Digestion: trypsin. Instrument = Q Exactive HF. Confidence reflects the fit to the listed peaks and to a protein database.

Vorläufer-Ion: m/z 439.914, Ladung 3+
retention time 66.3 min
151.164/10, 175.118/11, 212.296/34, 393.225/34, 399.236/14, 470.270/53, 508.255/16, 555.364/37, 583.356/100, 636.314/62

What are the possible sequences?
{"RIEALVGADAFR": "99%"}

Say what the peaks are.
583.356 [b5], 636.314 [y6], 470.270 [b4], 555.364 [a5], 393.225 [y3], 508.255 [y4], 399.236 [b3], 175.118 [y1]